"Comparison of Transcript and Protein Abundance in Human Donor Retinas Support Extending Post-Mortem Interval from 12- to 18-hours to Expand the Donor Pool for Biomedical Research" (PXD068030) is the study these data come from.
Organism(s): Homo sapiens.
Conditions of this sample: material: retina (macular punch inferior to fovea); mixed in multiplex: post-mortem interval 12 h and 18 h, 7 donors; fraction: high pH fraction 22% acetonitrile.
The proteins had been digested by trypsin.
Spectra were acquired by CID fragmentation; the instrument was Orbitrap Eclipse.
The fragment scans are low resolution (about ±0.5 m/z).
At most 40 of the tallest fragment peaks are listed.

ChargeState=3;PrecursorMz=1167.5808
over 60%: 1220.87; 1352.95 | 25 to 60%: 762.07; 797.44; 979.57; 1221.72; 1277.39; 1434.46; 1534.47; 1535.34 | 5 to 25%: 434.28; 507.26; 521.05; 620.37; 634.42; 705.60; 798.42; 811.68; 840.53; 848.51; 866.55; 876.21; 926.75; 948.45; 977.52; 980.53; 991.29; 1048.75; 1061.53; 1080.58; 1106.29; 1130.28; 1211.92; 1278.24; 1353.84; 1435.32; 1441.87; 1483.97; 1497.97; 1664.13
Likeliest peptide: [TMTpro]-ETVYC[Trioxidation]LNDDDETEVLK[TMTpro]EDIIQGFR
Estimated confidence: very likely
Modifications: a TMTpro tag on the N-terminus, trioxidation on C5 and a TMTpro tag on K16; Elemental formula: C138[13C]14H240N32[15N]4O55S; Calculated monoisotopic mass: 3499.7162 Da; Intensity explained: 76%; Backbone bonds with an ion: 18 of 23; Source protein: X-ray repair cross-complementing protein 5 (XRCC5, P13010); Position in protein: 292-315; Order not fixed by the main ion series: N7-D8, T12-E13, D18-I19, Q21-F23
Peak annotations: 507.26 = y4, 620.37 = y5, 848.51 = y7, 977.52 = y8, 705.60 = y9 2+, 762.07 = y10 2+, 811.68 = y11 2+, 926.75 = y13 2+, 991.29 = y14 2+, 1048.75 = y15 2+, 1106.29 = y16 2+, 1220.87 = y18 2+, 1277.39 = y19 2+, 1352.95 = y20 2+, 1434.46 = y21 2+, 1483.97 = y22 2+, 1534.47 = y23 2+, 434.28 = b1, 634.42 = b3, 797.44 = b4, 948.45 = b5, 1061.53 = b6, 1497.97 = b20 2+, 1664.13 = b23 2+, 876.21 = y12 2+ or b12 2+, 798.42 = b4 isotope